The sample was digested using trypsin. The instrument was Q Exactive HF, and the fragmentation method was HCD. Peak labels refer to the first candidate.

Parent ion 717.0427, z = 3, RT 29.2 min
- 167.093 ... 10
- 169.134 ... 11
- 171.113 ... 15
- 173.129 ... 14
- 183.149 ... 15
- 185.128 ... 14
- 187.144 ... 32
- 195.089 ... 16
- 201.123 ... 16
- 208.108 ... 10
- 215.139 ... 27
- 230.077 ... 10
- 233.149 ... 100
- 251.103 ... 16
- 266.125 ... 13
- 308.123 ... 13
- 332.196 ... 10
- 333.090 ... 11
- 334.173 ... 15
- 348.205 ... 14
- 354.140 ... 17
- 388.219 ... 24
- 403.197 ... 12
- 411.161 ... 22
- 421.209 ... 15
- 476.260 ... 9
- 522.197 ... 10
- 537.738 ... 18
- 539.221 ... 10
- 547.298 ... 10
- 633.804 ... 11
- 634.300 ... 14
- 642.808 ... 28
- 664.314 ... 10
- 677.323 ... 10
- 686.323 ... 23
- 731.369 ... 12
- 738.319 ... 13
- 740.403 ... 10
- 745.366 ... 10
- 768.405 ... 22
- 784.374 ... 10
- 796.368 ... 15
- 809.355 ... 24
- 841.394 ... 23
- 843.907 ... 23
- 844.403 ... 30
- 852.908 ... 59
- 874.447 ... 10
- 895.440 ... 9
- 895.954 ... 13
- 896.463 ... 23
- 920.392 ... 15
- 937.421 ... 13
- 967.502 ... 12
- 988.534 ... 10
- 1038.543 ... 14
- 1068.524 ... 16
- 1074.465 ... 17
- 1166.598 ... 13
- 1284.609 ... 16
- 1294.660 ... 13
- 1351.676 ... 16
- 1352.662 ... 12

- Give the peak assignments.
  233.149 -> y2; 171.113 -> b2; 334.173 -> b3; 421.209 -> b4; 768.405 -> b7; 896.463 -> b8; 967.502 -> b9; 1038.543 -> b10; 1166.598 -> b11; 1294.660 -> b12; 1351.676 -> b13; 852.908 -> b16 2+; 215.139 -> y2-H2O; 403.197 -> b4-H2O; 843.907 -> b16-H2O 2+; 844.403 -> b16-NH3 2+; 308.123 -> internal-GYS; 348.205 -> internal-PLH; 354.140 -> internal-HTD; 411.161 -> internal-GHTD; 476.260 -> internal-PLHQ; 547.298 -> internal-PLHQA

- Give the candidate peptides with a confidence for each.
  LGYSPLHQAAQQGHTDIVTL (confidence 0.99)

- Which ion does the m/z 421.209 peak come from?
  m/z 421.209 represents b4, namely the first 4 residues (LGYS), charge 1+.